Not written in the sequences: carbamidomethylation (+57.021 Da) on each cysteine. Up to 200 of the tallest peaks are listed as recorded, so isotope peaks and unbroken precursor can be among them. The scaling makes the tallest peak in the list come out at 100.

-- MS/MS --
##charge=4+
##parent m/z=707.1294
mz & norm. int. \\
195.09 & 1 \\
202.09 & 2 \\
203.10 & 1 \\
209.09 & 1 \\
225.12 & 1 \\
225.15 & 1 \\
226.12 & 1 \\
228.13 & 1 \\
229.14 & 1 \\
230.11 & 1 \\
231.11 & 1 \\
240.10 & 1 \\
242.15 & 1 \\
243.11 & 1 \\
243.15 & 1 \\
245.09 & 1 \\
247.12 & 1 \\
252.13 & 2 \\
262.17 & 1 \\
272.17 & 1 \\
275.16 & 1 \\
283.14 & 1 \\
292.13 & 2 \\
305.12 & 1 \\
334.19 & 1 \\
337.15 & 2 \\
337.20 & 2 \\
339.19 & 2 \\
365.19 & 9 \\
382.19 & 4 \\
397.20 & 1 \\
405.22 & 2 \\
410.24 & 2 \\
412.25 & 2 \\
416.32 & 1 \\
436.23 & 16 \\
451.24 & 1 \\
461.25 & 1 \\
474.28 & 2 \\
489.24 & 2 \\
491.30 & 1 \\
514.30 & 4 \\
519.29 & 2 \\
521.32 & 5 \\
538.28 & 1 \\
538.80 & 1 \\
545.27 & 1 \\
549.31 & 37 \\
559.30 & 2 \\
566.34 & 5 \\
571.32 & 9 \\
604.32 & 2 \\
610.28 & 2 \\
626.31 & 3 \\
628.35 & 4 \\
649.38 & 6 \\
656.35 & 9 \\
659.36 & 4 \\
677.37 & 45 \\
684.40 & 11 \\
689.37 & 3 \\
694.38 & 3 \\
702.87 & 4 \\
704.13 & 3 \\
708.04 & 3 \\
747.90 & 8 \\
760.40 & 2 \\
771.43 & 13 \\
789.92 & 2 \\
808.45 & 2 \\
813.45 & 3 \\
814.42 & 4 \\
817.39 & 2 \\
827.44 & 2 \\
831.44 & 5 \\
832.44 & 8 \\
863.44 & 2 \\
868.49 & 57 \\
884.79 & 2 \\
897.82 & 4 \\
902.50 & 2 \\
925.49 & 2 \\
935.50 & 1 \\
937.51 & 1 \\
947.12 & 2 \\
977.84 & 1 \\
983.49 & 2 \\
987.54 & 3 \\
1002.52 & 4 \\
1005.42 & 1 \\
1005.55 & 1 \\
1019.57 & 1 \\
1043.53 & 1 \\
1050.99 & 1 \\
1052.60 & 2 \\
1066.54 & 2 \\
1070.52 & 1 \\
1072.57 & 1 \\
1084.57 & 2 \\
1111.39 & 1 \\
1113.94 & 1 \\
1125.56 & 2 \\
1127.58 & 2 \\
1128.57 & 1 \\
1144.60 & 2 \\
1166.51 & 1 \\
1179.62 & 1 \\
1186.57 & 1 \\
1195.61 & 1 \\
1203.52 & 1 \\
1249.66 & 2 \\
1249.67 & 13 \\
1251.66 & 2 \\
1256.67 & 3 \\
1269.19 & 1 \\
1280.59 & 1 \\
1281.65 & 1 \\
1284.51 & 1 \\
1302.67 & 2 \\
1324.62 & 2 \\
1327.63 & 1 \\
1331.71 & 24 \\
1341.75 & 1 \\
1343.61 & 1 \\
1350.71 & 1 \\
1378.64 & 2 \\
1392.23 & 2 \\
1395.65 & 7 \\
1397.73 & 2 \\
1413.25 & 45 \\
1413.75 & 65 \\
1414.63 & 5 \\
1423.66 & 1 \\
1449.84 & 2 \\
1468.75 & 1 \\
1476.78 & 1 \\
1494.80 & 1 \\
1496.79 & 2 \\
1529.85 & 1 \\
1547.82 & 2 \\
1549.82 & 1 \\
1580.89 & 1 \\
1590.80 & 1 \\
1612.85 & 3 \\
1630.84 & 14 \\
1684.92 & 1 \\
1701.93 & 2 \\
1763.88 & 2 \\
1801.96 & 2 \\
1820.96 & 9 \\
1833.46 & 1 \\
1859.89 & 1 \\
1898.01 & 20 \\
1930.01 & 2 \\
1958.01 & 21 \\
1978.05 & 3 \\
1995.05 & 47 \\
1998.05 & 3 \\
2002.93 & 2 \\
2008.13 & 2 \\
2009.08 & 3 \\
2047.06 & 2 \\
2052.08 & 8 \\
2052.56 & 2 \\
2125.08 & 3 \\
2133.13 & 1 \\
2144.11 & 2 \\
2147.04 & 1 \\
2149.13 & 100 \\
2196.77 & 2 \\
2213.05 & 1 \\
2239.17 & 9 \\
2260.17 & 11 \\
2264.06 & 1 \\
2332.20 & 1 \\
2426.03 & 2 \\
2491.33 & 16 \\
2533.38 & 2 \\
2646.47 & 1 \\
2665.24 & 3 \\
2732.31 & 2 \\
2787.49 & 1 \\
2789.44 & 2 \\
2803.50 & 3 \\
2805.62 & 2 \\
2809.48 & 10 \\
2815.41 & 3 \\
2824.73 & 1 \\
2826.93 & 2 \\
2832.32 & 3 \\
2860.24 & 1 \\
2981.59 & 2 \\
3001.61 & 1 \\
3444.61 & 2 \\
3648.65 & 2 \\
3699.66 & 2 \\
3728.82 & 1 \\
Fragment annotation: 2149.13: y(20) | 1413.75: precursor++ isotope | 868.49: y(8) | 1995.05: y(18) | 1413.25: precursor++ | 677.37: b(7) | 549.31: b(6) | 1958.01: b(19) | 1898.01: y(17) | 436.23: b(5) | 1630.84: y(14) | 771.43: y(7) | 1249.67: y(11) | 2260.17: y(21)-NH3 | 684.40: y(6) | 1820.96: b(18) | 571.32: y(5) | 365.19: b(4) | 2052.08: y(19) | 649.38: a(7) | 831.44: b(9) | 521.32: a(6) | 702.87: precursor-NH3++++ | 814.42: b(9)-NH3 | 659.36: b(7)-H2O | 514.30: y(4) | 382.19: internal HPF | 2125.08: b(21)-NH3 | 987.54: y(9)-H2O | 626.31: internal PFPFH | 519.29: internal PGPPGL | 405.22: internal PGLH | 252.13: internal PGP | 1930.01: a(19) | 339.19: b(7)++ | 337.20: a(4) | 283.14: internal QPG | 1005.55: y(9) | 228.13: internal GGL | 226.12: internal QP | 334.19: y(6)-NH3++ | 275.16: b(6)++ | 397.20: internal GPLE | 195.09: b(2) | 242.15: internal LQ
Suggested sequence: HGGLALQPGPPGLHPFPFHPSLGPLER
Confidence: 0.99
Formula: C133H197N37O32; Calculated mass: 2824.4925 Da; Precursor mass error: -1.4 ppm; Intensity explained: 65%; Bonds covered: 16 of 26; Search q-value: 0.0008; Source protein: Atrophin-1 (Atn1, O35126); Measured neutral mass: 2824.488 Da

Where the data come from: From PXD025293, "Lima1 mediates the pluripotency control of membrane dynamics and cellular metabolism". Organism: Mus musculus. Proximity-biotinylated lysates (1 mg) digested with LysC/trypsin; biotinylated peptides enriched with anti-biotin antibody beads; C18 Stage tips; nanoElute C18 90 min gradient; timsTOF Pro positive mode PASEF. Conditions of this sample: treatment: proximity-dependent biotinylation of Lima1 interactors; extract: anti-biotin antibody enrichment of biotinylated peptides. The proteins underwent trypsin digestion. The data come from timsTOF Pro. Where isotope peaks gave a fragment's charge, it was converted to its singly charged m/z.